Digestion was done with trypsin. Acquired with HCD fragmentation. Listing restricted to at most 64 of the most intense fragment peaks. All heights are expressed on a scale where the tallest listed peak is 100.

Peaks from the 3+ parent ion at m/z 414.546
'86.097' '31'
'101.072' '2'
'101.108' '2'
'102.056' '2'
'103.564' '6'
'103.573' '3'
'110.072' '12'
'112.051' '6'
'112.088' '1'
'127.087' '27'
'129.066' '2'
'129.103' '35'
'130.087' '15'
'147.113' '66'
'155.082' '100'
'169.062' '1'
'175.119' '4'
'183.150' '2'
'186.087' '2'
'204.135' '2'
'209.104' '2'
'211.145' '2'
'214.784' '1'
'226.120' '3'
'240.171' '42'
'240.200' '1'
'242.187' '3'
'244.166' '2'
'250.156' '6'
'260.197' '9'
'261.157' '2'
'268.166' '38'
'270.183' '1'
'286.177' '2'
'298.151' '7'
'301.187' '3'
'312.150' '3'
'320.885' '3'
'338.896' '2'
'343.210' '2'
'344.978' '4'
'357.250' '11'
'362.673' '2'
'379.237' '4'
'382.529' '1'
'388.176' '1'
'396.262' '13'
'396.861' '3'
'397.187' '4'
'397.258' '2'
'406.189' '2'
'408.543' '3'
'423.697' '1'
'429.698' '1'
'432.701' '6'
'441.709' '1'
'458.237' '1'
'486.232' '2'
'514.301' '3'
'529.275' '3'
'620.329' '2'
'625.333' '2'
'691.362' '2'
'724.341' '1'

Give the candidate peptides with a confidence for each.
{"AREEHTSAVNK": "99%"}

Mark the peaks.
101.108 (Imm-K), 102.056 (Imm-E), 110.072 (Imm-H), 112.088 (Imm-R-NH3), 129.103 (y1-H2O), 130.087 (y1-NH3), 147.113 (y1), 261.157 (y2), 312.150 (b5++), 362.673 (b6++), 397.187 (b7-H2O++), 406.189 (b7++), 408.543 (prec-H2O+++), 432.701 (b8-H2O++), 441.709 (b8++), 458.237 (a4), 486.232 (b4), 724.341 (b6)

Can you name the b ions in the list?
b4, b5, b6, b7 and b8.

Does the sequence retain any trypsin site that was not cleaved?
1 missed: after R2.

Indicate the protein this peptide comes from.
F-box only protein 4 (FBXO4, Q9UKT5), residues 247 to 257.